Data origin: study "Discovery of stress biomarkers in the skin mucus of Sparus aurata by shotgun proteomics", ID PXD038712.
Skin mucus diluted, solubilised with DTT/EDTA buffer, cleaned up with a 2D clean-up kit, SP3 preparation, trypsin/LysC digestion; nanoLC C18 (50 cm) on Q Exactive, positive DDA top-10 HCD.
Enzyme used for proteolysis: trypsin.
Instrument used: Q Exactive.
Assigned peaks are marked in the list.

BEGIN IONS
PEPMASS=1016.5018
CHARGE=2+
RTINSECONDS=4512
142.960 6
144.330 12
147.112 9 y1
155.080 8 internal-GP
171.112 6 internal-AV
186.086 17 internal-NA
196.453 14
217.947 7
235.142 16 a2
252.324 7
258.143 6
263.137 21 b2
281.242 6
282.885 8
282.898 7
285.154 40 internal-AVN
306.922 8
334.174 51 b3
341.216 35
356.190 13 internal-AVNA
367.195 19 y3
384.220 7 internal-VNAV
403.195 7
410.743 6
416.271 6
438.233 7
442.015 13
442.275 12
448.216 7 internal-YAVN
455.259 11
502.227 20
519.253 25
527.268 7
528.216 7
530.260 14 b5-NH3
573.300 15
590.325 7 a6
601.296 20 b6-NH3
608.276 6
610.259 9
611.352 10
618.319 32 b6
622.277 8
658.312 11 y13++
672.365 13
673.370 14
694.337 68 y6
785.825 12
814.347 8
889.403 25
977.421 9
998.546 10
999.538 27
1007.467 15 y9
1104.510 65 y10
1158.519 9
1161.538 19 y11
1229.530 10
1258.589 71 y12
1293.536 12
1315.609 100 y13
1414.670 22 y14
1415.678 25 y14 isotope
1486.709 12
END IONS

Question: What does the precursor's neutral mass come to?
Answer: It comes to 2030.989 Da, via (m/z − 1.00728) × 2.

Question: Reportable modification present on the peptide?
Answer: The answer is no.

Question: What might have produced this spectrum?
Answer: VYAVNAVGPGPPSEPTEGYK [high]

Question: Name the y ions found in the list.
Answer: y1, y3, y6, y9, y10, y11, y12, y13 and y14.